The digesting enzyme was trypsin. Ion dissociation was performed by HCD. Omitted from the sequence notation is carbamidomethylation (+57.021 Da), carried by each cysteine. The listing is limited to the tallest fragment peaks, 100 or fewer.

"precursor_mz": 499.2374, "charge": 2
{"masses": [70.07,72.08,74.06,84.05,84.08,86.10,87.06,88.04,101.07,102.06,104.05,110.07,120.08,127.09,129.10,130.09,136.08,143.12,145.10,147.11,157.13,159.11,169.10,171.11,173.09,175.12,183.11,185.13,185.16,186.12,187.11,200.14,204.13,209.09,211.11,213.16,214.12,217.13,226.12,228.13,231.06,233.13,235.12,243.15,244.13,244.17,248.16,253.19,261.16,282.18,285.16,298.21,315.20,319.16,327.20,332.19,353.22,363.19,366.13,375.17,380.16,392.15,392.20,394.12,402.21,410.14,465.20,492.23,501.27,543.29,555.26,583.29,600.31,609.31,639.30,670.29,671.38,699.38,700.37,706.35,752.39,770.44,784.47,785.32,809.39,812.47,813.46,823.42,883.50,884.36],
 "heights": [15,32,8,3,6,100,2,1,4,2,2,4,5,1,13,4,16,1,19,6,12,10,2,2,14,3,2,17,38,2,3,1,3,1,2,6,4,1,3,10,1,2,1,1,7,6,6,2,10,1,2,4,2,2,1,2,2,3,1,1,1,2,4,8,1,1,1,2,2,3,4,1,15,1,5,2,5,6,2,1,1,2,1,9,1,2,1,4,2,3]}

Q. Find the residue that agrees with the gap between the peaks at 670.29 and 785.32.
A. The gap amounts to 115.03; the matching residue is aspartate (D) at residue mass 115.03.

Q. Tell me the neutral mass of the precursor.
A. 996.460 Da, obtained as 2 × (m/z − 1.00728).

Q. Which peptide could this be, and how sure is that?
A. LVDDYMNK 99%

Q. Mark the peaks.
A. 147.11 = y1 +K; 261.16 = y2 +N; 392.20 = y3 +M; 555.26 = y4 +Y; 670.29 = y5 +D; 785.32 = y6 +D; 213.16 = b2 +LV; 129.10 = y1-H2O; 130.09 = y1-NH3; 243.15 = y2-H2O; 244.13 = y2-NH3; 375.17 = y3-NH3; 185.16 = a2; 231.06 = internal DD; 394.12 = internal DDY; 410.14 = internal DYM; 72.08 = imm(V); 84.08 = imm(K-NH3); 86.10 = imm(L/I); 87.06 = imm(N); 88.04 = imm(D); 104.05 = imm(M); 136.08 = imm(Y)
Probably mixed in: LNVAVADAPK, charge 2, m/z 499.29; its peaks: 228.13 = b2; 244.17 = y2; 315.20 = y3; 327.20 = b3; 501.27 = y5; 671.38 = y7; 770.44 = y8